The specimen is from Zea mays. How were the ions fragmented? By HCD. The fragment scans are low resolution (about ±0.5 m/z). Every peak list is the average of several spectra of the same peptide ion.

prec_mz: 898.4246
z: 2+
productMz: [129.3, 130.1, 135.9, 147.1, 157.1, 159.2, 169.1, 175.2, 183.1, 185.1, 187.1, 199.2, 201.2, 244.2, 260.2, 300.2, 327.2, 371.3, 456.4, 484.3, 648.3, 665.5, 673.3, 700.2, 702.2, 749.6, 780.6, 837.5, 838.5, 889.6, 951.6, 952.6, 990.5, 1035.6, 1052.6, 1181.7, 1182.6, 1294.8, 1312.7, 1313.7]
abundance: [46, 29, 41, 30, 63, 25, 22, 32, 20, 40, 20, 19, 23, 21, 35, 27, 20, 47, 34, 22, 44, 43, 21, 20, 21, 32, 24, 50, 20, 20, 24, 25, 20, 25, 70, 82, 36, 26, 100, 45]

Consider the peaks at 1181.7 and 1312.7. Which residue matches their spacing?
The gap is 131.0, which matches methionine (M), residue mass 131.0.

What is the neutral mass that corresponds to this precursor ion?
In daltons, 1794.835, from (m/z − 1.00728) × 2.

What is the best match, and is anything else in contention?
ALEGLMETNGDFEELK (confidence 99%)

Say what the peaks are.
y1 = 147.1 | y2 = 260.2 | y5 = 665.5 | y6 = 780.6 | y7 = 837.5 | y8 = 951.6 | y9 = 1052.6 | y10 = 1181.7 | y11 = 1312.7 | b2 = 185.1 | b4 = 371.3 | b5 = 484.3 | y9-NH3 = 1035.6 | a2 = 157.1 | a5 = 456.4 | precursor-H2O(2+) = 889.6 | y7 isotope = 838.5 | y10 isotope = 1182.6 | y11 isotope = 1313.7

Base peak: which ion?
The ion y11 accounts for m/z 1312.7: the last 11 residues (METNGDFEELK), charge 1+.

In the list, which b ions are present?
b2, b4 and b5.

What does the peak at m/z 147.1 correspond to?
m/z 147.1 is identified as y1, representing the last residue (K), charge 1+.